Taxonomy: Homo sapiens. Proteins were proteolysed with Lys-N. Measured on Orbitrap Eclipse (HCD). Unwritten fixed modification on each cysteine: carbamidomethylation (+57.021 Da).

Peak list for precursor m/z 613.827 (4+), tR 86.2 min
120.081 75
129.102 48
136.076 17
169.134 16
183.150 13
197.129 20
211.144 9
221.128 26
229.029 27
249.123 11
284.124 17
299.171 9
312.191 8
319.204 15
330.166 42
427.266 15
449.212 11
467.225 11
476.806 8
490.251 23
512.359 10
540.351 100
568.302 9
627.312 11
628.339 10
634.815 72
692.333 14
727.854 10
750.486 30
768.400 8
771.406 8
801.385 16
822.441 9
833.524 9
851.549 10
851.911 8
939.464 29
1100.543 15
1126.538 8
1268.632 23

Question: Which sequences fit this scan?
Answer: KQGLLPLTFADPADYNKIHPVD
Confidence in the match: confident, 99%

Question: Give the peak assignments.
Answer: 120.08: b2-H2O 2+ | 136.08: imm. Y | 169.13: internal PV-CO | 183.15: internal LP-CO | 197.13: internal PV | 211.14: internal LP | 221.13: internal TF-CO | 249.12: internal TF | 284.12: internal ADP | 299.17: internal QGL | 312.19: internal PLT | 319.20: b6 2+ | 330.17: y3 | 427.27: b4 | 449.21: y4-H2O | 467.23: y4 | 512.36: a5 | 540.35: b5 | 634.82: y11 2+ | 692.33: y12 2+ | 727.85: y13 2+ | 750.49: b7 | 801.39: y14 2+ | 822.44: y7 | 833.52: b8-H2O | 851.55: b8 | 851.91: y15 2+ | 1100.54: y9 | 1268.63: y11

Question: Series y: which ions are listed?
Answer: y3, y4, y7, y9, y11, y12, y13, y14 and y15.